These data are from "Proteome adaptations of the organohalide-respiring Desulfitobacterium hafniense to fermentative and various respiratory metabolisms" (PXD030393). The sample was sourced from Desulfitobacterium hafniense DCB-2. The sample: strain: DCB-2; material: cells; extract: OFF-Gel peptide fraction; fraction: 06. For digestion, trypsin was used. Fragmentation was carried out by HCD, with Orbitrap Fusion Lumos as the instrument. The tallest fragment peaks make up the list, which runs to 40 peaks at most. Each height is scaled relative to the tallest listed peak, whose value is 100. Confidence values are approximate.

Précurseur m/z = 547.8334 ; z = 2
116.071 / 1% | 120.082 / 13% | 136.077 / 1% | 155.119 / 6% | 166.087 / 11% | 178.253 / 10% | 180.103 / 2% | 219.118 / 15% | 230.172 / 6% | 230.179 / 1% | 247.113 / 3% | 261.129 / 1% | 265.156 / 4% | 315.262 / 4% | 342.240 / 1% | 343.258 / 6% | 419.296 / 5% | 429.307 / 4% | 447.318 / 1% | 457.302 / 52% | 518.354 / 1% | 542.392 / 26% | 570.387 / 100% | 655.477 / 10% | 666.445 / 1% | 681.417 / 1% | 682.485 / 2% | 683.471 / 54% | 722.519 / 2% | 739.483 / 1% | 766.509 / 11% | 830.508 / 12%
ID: [TMT6plex]-LNLIM[Oxidation]VF - very strong
Monoisotopic mass: 1093.6408 Da | Backbone bonds with an ion: 6 of 6 | Protein: Bifunctional purine biosynthesis protein PurH (purH, B8FP05) | Residues: 504-510 | Protein's organism: Desulfitobacterium hafniense | Specificity: one end was not made by the enzyme | Order not fixed by the main ion series: none
What each peak is:
  120.082 immonium F
  166.087 y1
  219.118 internal-M[Oxidation]V-CO
  230.172 cleaved tag
  247.113 internal-M[Oxidation]V
  261.129 internal-IM[Oxidation]
  265.156 y2
  315.262 a1
  343.258 b1
  429.307 a2
  457.302 b2
  542.392 a3
  570.387 b3
  655.477 a4
  666.445 b4-NH3
  683.471 b4
  766.509 b5-CH4SO
  830.508 b5